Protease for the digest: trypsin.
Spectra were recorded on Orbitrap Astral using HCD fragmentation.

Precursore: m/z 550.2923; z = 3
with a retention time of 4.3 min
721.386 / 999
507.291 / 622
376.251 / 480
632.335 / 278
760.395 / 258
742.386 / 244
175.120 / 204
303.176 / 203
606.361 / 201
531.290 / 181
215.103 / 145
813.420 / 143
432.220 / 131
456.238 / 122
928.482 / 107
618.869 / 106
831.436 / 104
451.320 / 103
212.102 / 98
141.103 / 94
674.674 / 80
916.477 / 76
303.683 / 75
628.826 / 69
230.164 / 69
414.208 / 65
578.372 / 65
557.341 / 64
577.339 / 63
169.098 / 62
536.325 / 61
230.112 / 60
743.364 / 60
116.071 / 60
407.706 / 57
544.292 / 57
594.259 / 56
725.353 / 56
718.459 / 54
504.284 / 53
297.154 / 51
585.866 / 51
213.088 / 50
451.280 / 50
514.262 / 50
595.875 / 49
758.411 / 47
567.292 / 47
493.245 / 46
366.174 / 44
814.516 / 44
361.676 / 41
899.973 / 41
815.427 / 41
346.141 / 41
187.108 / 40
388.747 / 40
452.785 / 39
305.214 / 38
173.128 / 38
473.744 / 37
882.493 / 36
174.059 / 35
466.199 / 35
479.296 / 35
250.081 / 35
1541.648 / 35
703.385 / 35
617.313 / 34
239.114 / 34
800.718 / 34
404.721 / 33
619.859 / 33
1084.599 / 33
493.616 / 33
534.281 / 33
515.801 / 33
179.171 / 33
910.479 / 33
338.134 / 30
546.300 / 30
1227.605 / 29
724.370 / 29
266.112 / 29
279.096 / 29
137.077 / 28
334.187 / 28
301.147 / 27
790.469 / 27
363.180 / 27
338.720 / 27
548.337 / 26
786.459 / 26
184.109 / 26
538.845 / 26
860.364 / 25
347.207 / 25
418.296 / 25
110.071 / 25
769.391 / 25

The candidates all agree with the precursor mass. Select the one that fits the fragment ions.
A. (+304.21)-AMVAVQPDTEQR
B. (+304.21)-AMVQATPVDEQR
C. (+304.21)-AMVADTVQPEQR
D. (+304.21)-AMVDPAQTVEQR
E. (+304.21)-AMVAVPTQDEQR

The answer is D. Matched b and y ions stand at 6 for A, 7 for B, 6 for C, 12 for D and 6 for E.

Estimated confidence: confident, 99%
What each peak is: int. PA-CO 141.10, int. PA 169.10, y1 175.12, int. VD-CO 187.11, int. QT-H2O 212.10, int. DP 213.09, int. VD 215.10, int. QT 230.11, int. PAQ 297.15, y2 303.18, cleaved tag 305.21, int. MVD 346.14, b1 376.25, y7-NH3(2+) 407.71, y3-H2O 414.21, y3 432.22, y8-NH3(2+) 456.24, a2 479.30, b2 507.29, y4-NH3 514.26, y4 531.29, prec-H2O(3+) 544.29, a3 578.37, b3 606.36, y5 632.34, b4-H2O 703.39, b4 721.39, y6-H2O 742.39, y6-NH3 743.36, y6 760.40, y7-H2O 813.42, y7 831.44, y8-H2O 910.48, y8 928.48